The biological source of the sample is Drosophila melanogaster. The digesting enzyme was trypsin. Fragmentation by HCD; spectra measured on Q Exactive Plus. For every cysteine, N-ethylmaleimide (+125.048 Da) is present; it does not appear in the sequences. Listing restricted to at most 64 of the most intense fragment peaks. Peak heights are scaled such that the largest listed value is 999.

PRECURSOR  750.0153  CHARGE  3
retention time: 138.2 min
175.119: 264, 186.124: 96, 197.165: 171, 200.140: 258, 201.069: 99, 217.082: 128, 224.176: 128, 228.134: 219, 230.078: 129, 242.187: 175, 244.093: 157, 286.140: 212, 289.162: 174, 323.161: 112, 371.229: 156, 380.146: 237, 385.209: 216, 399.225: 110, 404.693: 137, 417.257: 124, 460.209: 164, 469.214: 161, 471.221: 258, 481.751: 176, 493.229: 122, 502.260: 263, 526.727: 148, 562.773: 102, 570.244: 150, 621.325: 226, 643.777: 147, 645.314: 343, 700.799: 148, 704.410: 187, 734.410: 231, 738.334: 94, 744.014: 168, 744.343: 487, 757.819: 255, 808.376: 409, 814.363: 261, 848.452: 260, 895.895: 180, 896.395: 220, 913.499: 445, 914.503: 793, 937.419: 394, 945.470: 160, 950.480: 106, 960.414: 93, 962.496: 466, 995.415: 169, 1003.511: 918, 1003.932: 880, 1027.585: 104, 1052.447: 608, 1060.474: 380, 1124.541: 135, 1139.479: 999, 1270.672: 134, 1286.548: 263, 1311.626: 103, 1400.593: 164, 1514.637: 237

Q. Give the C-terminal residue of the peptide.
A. R, arginine.

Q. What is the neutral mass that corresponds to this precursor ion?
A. 2247.024 Da, which is the difference m/z − 1.00728 multiplied by 3.

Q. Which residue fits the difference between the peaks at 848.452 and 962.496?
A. The match is asparagine (N): gap 114.044, residue mass 114.043.

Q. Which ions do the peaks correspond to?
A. y1 +R = 175.12, y2 +N = 289.16, y3 +K = 417.26, y4 +C = 645.31, y4^2 = 323.16, y5 +Y = 808.38, y5^2 = 404.69, y6 +E = 937.42, y6^2 = 469.21, y7 +D = 1052.45, y7^2 = 526.73, y8 +S = 1139.48, y8^2 = 570.24, y9 +F = 1286.55, y9^2 = 643.78, y10 +N = 1400.59, y10^2 = 700.80, y11 +N = 1514.64, y11^2 = 757.82, y12^2 +I = 814.36, y13^2 +Y = 895.90, y14^2 +E = 960.41, y15^2 +S = 1003.93, y16^2 +L = 1060.47, b2 +KL = 242.19, b5 +SEY = 621.33, b6 +I = 734.41, b7 +N = 848.45, b8 +N = 962.50, b8^2 = 481.75, b11 +FSD = 1311.63, y6-H2O^2 = 460.21, y15-NH3^2 = 995.42, b2-H2O = 224.18, b8-NH3 = 945.47, parent-H2O^3 = 744.01, parent-NH3^3 = 744.34, int IN-CO = 200.14, int SE = 217.08, int IN = 228.13, int SEY = 380.15, int LSEY = 493.23, y13^2+i = 896.40

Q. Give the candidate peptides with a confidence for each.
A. KLSEYINNFSDEYCKNR
Confidence: 0.99
Other candidates: none found

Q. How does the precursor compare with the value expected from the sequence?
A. m/z (calc) = 750.0162; error = -1.1 ppm.

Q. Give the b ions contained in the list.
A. b2, b5, b6, b7, b8 and b11.

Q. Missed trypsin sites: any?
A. 2: after K1 and K15.

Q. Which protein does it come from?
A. Nucleoprotein TPR (Mgtor, A1Z8P9), residues 28 to 44 (other genes whose proteins hold it: 1).